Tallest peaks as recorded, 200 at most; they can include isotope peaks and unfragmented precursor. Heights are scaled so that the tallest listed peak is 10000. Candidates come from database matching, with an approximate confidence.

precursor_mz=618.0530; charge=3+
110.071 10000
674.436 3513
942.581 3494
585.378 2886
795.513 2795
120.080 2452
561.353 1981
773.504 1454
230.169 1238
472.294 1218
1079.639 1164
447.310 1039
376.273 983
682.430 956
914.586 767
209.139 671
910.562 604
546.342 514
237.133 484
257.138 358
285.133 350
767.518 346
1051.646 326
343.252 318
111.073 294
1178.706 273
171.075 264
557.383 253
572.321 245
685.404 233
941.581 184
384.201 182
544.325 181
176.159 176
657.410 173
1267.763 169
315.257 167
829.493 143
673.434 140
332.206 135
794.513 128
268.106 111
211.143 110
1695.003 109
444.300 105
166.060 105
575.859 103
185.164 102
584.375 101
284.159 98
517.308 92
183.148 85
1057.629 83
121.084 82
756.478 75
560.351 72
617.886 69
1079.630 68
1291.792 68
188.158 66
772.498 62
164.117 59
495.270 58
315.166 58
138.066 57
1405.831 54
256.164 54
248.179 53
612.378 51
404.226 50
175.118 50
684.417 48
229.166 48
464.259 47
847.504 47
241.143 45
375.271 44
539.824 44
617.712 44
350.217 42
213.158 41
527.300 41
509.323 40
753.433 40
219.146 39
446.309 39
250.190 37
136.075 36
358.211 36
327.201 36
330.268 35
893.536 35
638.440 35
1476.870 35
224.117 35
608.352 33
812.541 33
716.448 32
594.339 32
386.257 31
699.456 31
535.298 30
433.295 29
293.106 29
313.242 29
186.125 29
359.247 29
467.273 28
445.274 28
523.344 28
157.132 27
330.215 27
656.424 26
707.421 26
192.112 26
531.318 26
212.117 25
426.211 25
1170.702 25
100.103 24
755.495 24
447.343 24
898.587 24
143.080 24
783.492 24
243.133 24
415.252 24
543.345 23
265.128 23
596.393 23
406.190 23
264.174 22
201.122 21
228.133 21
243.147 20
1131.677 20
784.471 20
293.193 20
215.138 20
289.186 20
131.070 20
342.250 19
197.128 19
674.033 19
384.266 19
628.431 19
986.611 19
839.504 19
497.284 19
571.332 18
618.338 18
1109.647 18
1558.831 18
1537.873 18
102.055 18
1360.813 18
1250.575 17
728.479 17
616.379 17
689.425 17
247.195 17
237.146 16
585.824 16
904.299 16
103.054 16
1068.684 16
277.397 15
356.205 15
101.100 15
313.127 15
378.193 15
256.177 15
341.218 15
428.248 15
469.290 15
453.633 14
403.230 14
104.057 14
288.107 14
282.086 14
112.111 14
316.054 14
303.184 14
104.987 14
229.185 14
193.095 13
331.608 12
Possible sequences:
- (tmt)-IEIPLFHVLNAK(tmt), 0.99
PTMs: a TMT 6/10/11-plex tag on the N-terminus and a TMT 6/10/11-plex tag on K12; Theoretical neutral mass: 1851.1388 Da; Mass error: -0.9 ppm; Cleavages seen: 11 of 11; Protein: Ankyrin repeat domain-containing protein (NEMVEDRAFT_v1g84132, A7RK93); Organism: Nematostella vectensis; Observed mass: 1851.137 Da
Annotation:
110.071  immonium H
674.436  y4+
942.581  b6+
585.378  b3+
795.513  b5+
120.080  immonium F
561.353  y3+
773.504  y5+
230.169  tag ion
472.294  b2+
1079.639  b7+
447.310  y2+
376.273  y1+
682.430  b4+
914.586  a6+
209.139  int. HV-CO
910.562  y6+
237.133  int. HV
257.138  int. FH-CO
285.133  int. FH
767.518  a5+
1051.646  a7+
343.252  b1+
111.073  immonium H 13C
1178.706  b8+
557.383  a3+
384.201  int. FHV
544.325  y3-NH3+
657.410  y4-NH3+
1267.763  y9+
315.257  a1+
211.143  int. IP
444.300  a2+
185.164  int. VL-CO
183.148  int. IP-CO
1057.629  y7+
121.084  immonium F 13C
756.478  y5-NH3+
1291.792  b9+
495.270  int. PLFH
1405.831  b10+
612.378  precursor-NH3+++
464.259  int. HVLN
350.217  int. HVL
213.158  int. VL
358.211  int. PLF
327.201  int. VLN
893.536  y6-NH3+
1476.870  b11+
594.339  int. PLFHV
359.247  y1-NH3+
656.424  y4-H2O+
707.421  int. PLFHVL
531.318  b7-H2O++
1170.702  y8+
243.133  int. EI
543.345  y3-H2O+
228.133  int. LN
215.138  int. EI-CO
497.284  int. LFHV
102.055  immonium E

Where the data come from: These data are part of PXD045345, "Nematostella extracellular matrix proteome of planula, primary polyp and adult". Sample source (organism): Nematostella vectensis. Experimental condition: material: decellularized mesoglea (extracellular matrix). The protease here was trypsin. Mass spectrometer: Q Exactive.